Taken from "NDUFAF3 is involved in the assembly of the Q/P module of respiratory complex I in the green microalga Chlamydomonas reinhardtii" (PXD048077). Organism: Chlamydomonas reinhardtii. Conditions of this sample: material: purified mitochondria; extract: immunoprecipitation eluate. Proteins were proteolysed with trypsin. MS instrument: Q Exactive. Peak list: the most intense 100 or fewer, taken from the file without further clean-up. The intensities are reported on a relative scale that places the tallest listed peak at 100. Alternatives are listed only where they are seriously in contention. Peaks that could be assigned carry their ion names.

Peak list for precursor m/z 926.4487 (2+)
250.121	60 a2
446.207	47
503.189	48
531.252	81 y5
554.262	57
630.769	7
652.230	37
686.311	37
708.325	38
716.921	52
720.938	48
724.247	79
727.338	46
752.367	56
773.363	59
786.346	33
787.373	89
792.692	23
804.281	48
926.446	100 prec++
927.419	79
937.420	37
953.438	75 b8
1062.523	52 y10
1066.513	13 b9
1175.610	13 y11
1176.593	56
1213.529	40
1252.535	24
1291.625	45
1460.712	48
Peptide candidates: {"NYNVADIYLPASPDGSR": 0.90}
Mods: none
Molecular formula: C81H122N22O28
Mass error: +1.6 ppm
Bonds covered: 5 of 16
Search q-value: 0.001
Protein: adenylate kinase (CHLRE_08g377100v5, A0A2K3DHS5)
Protein positions: 187-203